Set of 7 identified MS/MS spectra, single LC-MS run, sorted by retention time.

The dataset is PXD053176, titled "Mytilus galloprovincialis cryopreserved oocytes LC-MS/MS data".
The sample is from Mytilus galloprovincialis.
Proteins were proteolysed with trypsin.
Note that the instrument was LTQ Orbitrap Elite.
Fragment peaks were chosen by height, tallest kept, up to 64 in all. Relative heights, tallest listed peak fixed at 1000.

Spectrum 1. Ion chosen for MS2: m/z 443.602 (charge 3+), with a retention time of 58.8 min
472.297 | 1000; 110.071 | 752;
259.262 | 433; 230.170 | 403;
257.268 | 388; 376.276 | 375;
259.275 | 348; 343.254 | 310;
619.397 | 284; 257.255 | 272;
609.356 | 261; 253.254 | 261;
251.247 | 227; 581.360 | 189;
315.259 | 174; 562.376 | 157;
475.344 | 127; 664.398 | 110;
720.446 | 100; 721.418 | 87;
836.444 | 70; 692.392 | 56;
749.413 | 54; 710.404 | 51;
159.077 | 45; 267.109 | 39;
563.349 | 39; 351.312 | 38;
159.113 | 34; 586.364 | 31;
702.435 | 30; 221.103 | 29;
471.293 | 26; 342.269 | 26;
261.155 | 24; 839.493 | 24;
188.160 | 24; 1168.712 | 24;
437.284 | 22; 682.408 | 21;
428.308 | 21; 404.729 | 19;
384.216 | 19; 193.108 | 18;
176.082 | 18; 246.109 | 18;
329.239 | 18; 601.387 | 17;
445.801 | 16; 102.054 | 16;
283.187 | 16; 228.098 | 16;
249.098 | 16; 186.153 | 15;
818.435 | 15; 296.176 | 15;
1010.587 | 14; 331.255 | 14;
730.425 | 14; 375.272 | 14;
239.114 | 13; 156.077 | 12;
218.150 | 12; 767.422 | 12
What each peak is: 376.28 y1 +K[+229.1629]; 475.34 y2 +V; 562.38 y3 +S; 619.40 y4 +G; 720.45 y5 +T; 343.25 b1 +[+229.1629]-I; 472.30 b2 +E; 609.36 b3 +H; 710.40 b4 +T; 767.42 b5 +G; 384.22 b5^2; 601.39 y4-18; 702.44 y5-18; 839.49 y6-18; 296.18 b3-18^2; 692.39 b4-18; 749.41 b5-18; 836.44 b6-18; 315.26 a1; 581.36 a3; 682.41 a4; 159.08 TG internal; 221.10 HT-18 internal; 228.10 TGS-18 internal; 239.11 HT internal; 246.11 TGS internal; 249.10 EH-18 internal; 267.11 EH internal; 102.05 E immonium; 110.07 H immonium; 230.17 intact tag
Top candidate: [+229.1629]-IEHTGSVK[+229.1629]
Assignment confidence: 99%
Modified residues: a TMT 6/10/11-plex tag on the N-terminus and a TMT 6/10/11-plex tag on K8
Molecular formula: C53[13C]8H103N13[15N]2O17
Residues whose order the peaks leave open: none

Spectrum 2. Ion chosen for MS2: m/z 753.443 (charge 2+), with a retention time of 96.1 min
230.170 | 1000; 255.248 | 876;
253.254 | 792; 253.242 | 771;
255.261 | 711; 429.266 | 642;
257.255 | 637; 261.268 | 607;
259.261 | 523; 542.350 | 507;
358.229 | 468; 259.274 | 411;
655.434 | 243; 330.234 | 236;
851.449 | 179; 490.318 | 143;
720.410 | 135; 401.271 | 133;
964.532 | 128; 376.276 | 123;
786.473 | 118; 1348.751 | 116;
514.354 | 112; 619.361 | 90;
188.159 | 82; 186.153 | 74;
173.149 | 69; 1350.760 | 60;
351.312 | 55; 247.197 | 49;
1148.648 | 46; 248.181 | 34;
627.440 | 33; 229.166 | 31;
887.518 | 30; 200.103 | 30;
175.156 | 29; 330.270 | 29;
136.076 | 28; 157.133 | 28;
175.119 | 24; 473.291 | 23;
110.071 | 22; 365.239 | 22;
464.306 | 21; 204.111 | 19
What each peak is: 376.28 y1 +K[+229.1629]; 490.32 y2 +N; 619.36 y3 +E; 720.41 y4 +T; 851.45 y5 +M; 964.53 y6 +I; 1148.65 y8 +AI; 358.23 b1 +[+229.1629]-Q; 429.27 b2 +A; 542.35 b3 +I; 655.43 b4 +I; 786.47 b5 +M; 887.52 b6 +T; 473.29 y2-17; 330.23 a1; 401.27 a2; 514.35 a3; 627.44 a4; 230.17 intact tag
Top candidate: [+229.1629]-QAIIMTENK[+229.1629]
Assignment confidence: 99%
Modified residues: a TMT 6/10/11-plex tag on the N-terminus and a TMT 6/10/11-plex tag on K9
Molecular formula: C60[13C]8H118N14[15N]2O19S
From protein: Nuclear pore complex protein Nup210 (MGAL_10B008439, A0A8B6F7I0)
Residues whose order the peaks leave open: none

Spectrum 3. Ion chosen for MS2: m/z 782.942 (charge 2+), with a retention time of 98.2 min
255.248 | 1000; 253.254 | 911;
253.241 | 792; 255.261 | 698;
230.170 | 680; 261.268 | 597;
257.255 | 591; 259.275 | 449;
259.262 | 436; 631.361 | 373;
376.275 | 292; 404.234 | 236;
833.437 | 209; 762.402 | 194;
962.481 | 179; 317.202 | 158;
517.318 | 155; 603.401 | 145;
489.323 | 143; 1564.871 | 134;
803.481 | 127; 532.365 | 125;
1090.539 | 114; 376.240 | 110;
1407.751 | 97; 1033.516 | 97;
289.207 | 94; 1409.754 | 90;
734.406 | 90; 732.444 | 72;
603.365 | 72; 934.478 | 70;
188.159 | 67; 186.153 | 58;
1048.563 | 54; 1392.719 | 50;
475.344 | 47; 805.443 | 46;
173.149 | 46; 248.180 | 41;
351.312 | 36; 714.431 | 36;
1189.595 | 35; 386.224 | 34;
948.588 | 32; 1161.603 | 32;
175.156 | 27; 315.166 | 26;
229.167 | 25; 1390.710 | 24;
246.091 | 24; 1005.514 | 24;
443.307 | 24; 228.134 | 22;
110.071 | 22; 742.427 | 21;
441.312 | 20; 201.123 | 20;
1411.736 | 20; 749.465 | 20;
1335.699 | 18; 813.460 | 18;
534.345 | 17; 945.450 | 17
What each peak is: 376.28 y1 +K[+229.1629]; 475.34 y2 +V; 532.37 y3 +G; 603.40 y4 +A; 732.44 y5 +E; 803.48 y6 +A; 1048.56 y8 +NM; 317.20 b1 +[+229.1629]-S; 404.23 b2 +S; 517.32 b3 +L; 631.36 b4 +N; 762.40 b5 +M; 833.44 b6 +A; 962.48 b7 +E; 1033.52 b8 +A; 1090.54 b9 +G; 714.43 y5-18; 386.22 b2-18; 945.45 b7-17; 289.21 a1; 376.24 a2; 489.32 a3; 603.37 a4; 734.41 a5; 805.44 a6; 1564.87 precursor; 228.13 AGV internal; 315.17 SLN internal; 230.17 intact tag
Top candidate: [+229.1629]-SSLNMAEAGVK[+229.1629]
Assignment confidence: 99%
Modified residues: a TMT 6/10/11-plex tag on the N-terminus and a TMT 6/10/11-plex tag on K11
Molecular formula: C61[13C]8H119N15[15N]2O21S
From protein: Perilipin-2 (MGAL_10B009849, A0A8B6C3Q2)
Residues whose order the peaks leave open: none

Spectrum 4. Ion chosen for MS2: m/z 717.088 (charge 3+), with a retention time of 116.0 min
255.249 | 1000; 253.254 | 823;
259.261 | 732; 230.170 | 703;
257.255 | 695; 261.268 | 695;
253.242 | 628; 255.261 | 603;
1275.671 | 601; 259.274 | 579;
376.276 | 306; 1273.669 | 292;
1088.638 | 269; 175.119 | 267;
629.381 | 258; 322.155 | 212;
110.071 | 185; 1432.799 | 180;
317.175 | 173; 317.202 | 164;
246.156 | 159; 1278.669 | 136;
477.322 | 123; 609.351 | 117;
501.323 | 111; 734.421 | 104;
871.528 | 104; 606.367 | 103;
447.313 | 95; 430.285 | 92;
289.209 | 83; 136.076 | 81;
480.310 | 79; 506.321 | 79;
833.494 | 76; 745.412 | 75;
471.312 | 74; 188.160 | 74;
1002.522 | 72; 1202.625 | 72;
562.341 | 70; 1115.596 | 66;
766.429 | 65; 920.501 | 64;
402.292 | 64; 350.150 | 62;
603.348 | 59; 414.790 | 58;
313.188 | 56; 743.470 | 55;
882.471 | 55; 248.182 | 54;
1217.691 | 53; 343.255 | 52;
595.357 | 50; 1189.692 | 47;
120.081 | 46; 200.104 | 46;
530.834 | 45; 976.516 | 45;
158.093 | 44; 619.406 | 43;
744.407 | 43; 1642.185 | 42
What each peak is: 376.28 y1 +K[+229.1629]; 477.32 y2 +T; 606.37 y3 +E; 734.42 y4 +Q; 833.49 y5 +V; 414.79 b4^2; 480.31 b5^2 +M; 1088.64 b6 +E; 1217.69 b7 +E; 609.35 b7^2; 230.17 intact tag
Top candidate: [+229.1629]-K[+229.1629]AAVMEEVVQETK[+229.1629]
Assignment confidence: 90%
Modified residues: a TMT 6/10/11-plex tag on the N-terminus, a TMT 6/10/11-plex tag on K1 and a TMT 6/10/11-plex tag on K13
Molecular formula: C86[13C]12H168N19[15N]3O28S
From protein: Alanine--tRNA ligase (MGAL_10B044432, A0A8B6C9A5)
Residues whose order the peaks leave open: K1-V4

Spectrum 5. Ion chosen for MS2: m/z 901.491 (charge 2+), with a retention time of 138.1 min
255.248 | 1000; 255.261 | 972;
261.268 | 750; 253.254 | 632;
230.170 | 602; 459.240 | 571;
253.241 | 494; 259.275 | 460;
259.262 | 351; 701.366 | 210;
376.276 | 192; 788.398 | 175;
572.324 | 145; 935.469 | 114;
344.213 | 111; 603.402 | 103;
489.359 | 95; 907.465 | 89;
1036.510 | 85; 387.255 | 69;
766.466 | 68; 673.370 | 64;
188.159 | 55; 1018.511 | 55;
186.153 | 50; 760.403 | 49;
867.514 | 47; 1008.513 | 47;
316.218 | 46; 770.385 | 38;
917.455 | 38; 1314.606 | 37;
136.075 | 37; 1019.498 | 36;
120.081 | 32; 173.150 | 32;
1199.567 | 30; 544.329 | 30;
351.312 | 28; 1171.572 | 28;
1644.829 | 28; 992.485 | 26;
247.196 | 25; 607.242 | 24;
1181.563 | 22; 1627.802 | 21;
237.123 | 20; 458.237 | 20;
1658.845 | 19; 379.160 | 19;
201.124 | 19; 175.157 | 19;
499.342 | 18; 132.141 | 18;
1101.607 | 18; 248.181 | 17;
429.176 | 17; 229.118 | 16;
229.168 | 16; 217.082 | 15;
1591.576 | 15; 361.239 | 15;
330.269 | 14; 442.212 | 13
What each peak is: 376.28 y1 +K[+229.1629]; 489.36 y2 +L; 603.40 y3 +N; 766.47 y4 +Y; 867.51 y5 +T; 1101.61 y7 +SF; 344.21 b1 +[+229.1629]-N; 459.24 b2 +D; 572.32 b3 +L; 701.37 b4 +E; 788.40 b5 +S; 935.47 b6 +F; 1036.51 b7 +T; 1199.57 b8 +Y; 442.21 b2-17; 770.39 b5-18; 917.46 b6-18; 1018.51 b7-18; 1181.56 b8-18; 316.22 a1; 544.33 a3; 673.37 a4; 760.40 a5; 1008.51 a7; 379.16 TYN internal; 120.08 F immonium; 136.08 Y immonium; 230.17 intact tag
Top candidate: [+229.1629]-NDLESFTYNLK[+229.1629]
Assignment confidence: 99%
Modified residues: a TMT 6/10/11-plex tag on the N-terminus and a TMT 6/10/11-plex tag on K11
Molecular formula: C76[13C]8H130N16[15N]2O25
From protein: Endoplasmic reticulum chaperone BIP (MGAL_10B043700, A0A8B6DZ82)
Residues whose order the peaks leave open: none

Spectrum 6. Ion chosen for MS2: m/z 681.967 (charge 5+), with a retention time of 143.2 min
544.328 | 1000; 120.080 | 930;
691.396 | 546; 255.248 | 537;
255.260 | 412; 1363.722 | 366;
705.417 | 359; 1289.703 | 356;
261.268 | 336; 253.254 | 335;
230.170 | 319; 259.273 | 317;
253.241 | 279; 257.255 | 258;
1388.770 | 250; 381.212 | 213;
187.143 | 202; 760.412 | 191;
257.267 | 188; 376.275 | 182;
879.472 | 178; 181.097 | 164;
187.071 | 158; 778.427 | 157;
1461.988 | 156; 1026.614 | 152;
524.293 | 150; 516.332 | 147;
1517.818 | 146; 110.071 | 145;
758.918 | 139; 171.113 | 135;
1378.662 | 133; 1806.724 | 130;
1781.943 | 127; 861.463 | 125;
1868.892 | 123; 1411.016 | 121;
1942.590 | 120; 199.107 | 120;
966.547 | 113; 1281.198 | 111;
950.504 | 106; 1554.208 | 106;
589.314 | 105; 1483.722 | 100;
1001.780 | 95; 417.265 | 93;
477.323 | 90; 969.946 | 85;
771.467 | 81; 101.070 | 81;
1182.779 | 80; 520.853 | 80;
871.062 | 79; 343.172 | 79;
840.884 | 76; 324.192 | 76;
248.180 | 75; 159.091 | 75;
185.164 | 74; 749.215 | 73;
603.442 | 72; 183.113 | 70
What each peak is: 376.28 y1 +K[+229.1629]; 477.32 y2 +T; 705.42 y4 +PM; 524.29 y7^2 +GER; 1289.70 y9 +LE; 1388.77 y10 +V; 758.92 y11^2 +Q; 544.33 b3 +[+229.1629]-SQV; 691.40 b4 +F; 778.43 b5 +S; 879.47 b6 +T; 950.50 b7 +A; 1378.66 b11; 760.41 b5-18; 861.46 b6-18; 417.27 a2; 516.33 a3; 171.11 PT-28 internal; 181.10 PT-18 internal; 187.07 AD internal; 199.11 PT internal; 343.17 GER internal; 101.07 Q immonium; 120.08 F immonium; 230.17 intact tag
Top candidate: [+229.1629]-SQVFSTAADNQPTVTIQVLEGERPMTK[+229.1629]
Assignment confidence: 99%
Modified residues: a TMT 6/10/11-plex tag on the N-terminus and a TMT 6/10/11-plex tag on K27
Molecular formula: C142[13C]8H247N37[15N]2O48S
Residues whose order the peaks leave open: S1-V3, A8-Q11, P12-I16, L19-E20, G21-R23, P24-M25

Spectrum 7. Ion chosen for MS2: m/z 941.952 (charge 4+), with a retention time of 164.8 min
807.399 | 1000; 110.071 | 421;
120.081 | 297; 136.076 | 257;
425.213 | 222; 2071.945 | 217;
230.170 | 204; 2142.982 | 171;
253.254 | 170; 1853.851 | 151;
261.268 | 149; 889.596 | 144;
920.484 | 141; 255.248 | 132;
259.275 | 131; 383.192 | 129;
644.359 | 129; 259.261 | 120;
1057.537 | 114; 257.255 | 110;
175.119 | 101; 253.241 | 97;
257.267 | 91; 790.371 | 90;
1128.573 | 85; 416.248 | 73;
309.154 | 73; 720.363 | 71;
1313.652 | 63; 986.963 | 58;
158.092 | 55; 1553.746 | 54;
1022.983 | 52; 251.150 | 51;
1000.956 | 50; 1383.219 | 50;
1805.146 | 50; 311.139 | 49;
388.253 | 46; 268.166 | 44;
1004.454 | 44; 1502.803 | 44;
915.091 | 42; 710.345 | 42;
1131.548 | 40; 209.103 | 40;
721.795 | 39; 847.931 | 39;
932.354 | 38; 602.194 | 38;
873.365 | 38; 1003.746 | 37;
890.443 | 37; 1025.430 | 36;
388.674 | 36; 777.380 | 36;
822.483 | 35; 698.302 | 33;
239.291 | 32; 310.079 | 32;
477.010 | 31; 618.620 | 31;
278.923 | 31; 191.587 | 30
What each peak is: 175.12 y1 +R; 425.21 y3 +YS; 710.35 y6 +GLD; 807.40 y7 +P; 920.48 y8 +I; 1057.54 y9 +H; 1128.57 y10 +A; 1313.65 y12 +AN; 416.25 b1 +[+229.1629]-W; 644.36 b3 +ID; 1131.55 b7; 158.09 y1-17; 790.37 y7-17; 388.25 a1; 209.10 AH internal; 251.15 HI internal; 268.17 IPG internal; 311.14 FY internal; 383.19 PGLD internal; 110.07 H immonium; 120.08 F immonium; 136.08 Y immonium; 230.17 intact tag
Top candidate: [+229.1629]-WIDTDRDGHINGNEFAAFYANAHIPGLDYSR
Assignment confidence: 90%
Modified residues: a TMT 6/10/11-plex tag on the N-terminus
Molecular formula: C166[13C]4H243N46[15N]O51
Residues whose order the peaks leave open: I2-D3, T4-D7, G8-Y19, A20-N21, G26-D28, Y29-S30